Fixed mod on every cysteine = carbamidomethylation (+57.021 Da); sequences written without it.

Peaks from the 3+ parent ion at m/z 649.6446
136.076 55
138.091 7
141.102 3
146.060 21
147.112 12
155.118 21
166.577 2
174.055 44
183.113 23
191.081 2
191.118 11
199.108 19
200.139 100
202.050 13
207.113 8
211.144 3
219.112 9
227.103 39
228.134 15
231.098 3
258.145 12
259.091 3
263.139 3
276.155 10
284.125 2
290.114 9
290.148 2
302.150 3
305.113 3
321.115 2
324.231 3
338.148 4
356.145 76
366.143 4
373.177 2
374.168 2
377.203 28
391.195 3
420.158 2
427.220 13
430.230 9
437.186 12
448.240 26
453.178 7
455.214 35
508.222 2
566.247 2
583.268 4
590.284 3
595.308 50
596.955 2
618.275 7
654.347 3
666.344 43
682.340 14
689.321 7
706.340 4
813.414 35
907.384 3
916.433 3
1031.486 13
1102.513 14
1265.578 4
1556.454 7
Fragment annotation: 136.076 -> immonium Y, 147.112 -> y1, 191.118 -> FA-28 internal, 199.108 -> PE-28 internal, 200.139 -> a2, 211.144 -> LP internal, 219.112 -> FA internal, 227.103 -> PE internal, 228.134 -> b2, 231.098 -> TE internal, 258.145 -> y2-18, 259.091 -> EE internal, 263.139 -> VY internal, 276.155 -> y2, 290.114 -> AW[+31.9898] internal, 290.148 -> AFA internal, 338.148 -> W[+31.9898]F-28 internal, 356.145 -> PEE internal, 366.143 -> W[+31.9898]F internal, 377.203 -> y3, 391.195 -> AFAT internal, 430.230 -> y4-18, 448.240 -> y4, 453.178 -> YAW[+31.9898] internal, 455.214 -> PEEV internal, 508.222 -> AW[+31.9898]FA internal, 566.247 -> b5-17, 583.268 -> b5, 595.308 -> y5, 618.275 -> PEEVY internal, 654.347 -> a6, 666.344 -> y6, 682.340 -> b6, 813.414 -> y7, 916.433 -> b8, 1031.486 -> y8, 1102.513 -> y9, 1265.578 -> y10
Leading candidate: NLPEEVYAW[+31.9898]FAFATEK
Posterior probability: 90%
Alternatives: none
PTMs: dioxidation on W9
Monoisotopic mass: 1945.9098 Da
From protein: 5-methyltetrahydropteroyltriglutamate--homocysteine S-methyltransferase (BJF96_g7492, A0A2J8FR33)
Residues: 343-358
Taxon: Verticillium dahliae
Observed mass: 1945.912 Da
Stretches of unproven order: N1-L2, P3-E5

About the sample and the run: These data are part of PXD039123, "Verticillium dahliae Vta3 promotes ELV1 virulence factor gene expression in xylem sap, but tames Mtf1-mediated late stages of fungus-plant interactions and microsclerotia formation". Sample origin: Verticillium dahliae JR2. Protein digestion was performed with trypsin. Mass spectrometer: Q Exactive HF. Peaks come from MaxQuant's processed lists, in which most multiply charged fragments are given as 1+.